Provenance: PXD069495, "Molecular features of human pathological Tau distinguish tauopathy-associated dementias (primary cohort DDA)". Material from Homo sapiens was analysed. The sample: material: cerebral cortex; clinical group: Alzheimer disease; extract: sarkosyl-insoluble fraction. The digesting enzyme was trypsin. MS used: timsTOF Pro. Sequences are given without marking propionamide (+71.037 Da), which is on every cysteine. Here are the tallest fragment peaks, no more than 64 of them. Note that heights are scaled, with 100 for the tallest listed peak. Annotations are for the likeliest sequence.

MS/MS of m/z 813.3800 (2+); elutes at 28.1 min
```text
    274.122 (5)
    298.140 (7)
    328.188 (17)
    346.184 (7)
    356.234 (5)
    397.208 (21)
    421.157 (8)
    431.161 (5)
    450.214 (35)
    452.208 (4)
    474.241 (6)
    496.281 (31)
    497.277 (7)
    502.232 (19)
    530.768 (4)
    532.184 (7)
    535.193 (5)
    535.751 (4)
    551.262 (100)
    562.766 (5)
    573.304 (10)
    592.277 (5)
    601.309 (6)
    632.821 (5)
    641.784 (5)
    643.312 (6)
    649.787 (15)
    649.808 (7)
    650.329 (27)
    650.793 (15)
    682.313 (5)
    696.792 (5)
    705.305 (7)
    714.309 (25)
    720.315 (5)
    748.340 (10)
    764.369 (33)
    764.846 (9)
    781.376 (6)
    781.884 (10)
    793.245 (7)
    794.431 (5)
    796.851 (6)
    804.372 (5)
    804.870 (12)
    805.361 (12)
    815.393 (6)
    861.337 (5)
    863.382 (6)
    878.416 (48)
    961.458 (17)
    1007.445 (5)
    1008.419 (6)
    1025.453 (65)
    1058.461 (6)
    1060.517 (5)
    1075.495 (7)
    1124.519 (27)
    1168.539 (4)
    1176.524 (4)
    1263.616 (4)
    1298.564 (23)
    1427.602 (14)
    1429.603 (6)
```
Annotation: y3 +CTR = 450.214, y4 +T = 551.262, y5 +V = 650.329, y6 +N = 764.369, y7 +N = 878.416, y8 +M(+15.99) = 1025.453, y9 +V = 1124.519, y9^2 = 562.766, y10 +C = 1298.564, y10^2 = 649.787, y11 +E = 1427.602, y11^2 = 714.309, b3 +VVE = 328.188, b4 +C = 502.232, b5 +V = 601.309, b6 +M(+15.99) = 748.340, b9 +NNV = 1075.495, y8-CH4SO = 961.458, y8-H2O = 1007.445, y8-NH3 = 1008.419, y9-CH4SO = 1060.517, y9-CH4SO^2 = 530.768, y11-CH4SO^2 = 682.313, y11-H2O^2 = 705.305, b9-NH3 = 1058.461, a4 = 474.241, a5 = 573.304, p-CH4SO^2 = 781.376, p-H2O^2 = 804.372, p-NH3^2 = 804.870, int. CV = 274.122, int. CVM(+15.99) = 421.157, p-CH4SO^2 iso1 = 781.884
ID: VVECVM(+15.99)NNVTCTR, 0.99
Mods: oxidation on M6 | Share of listed intensity explained: 72% | Backbone bonds with an ion: 9 of 12 | Measured neutral mass: 1624.745 Da